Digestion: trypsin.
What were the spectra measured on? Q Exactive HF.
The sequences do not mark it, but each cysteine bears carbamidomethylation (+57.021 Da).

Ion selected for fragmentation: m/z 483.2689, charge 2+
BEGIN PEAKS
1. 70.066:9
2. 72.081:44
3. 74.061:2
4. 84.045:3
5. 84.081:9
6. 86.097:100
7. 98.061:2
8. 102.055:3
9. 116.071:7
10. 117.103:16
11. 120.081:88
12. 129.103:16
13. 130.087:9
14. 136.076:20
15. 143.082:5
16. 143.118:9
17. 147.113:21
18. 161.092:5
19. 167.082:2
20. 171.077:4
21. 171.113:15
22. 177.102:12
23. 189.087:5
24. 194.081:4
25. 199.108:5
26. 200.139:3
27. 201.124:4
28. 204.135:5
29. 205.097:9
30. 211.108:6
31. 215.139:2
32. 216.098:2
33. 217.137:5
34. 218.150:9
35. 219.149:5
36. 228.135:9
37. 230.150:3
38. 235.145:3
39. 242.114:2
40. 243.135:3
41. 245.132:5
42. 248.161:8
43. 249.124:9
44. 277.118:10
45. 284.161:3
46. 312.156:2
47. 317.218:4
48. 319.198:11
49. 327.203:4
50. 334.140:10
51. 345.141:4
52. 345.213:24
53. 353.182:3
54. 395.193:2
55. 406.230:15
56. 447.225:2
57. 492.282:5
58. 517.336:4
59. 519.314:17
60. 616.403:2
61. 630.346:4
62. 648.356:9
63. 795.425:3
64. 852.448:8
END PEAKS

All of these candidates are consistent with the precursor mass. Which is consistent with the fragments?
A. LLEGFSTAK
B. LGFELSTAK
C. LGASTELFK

The answer is B, LGFELSTAK. The b and y ions that match come to 5 for A, 10 for B and 4 for C.

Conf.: firm, 99%
Peak labels:
74.061,imm(T)
84.045,imm(E-H2O)
84.081,imm(K-NH3)
86.097,imm(L/I)
102.055,imm(E)
120.081,imm(F)
129.103,y1-H2O
130.087,y1-NH3
143.118,a2
147.113,y1
161.092,ST-CO internal
171.077,ST-H2O internal
171.113,b2
177.102,GF-CO internal
189.087,ST internal
200.139,y2-H2O
201.124,y2-NH3
205.097,GF internal
215.139,EL-CO internal
218.150,y2
243.135,EL internal
249.124,FE-CO internal
277.118,FE internal
319.198,y3
334.140,GFE internal
406.230,y4
447.225,b4
519.314,y5
630.346,y6-H2O
648.356,y6
795.425,y7
852.448,y8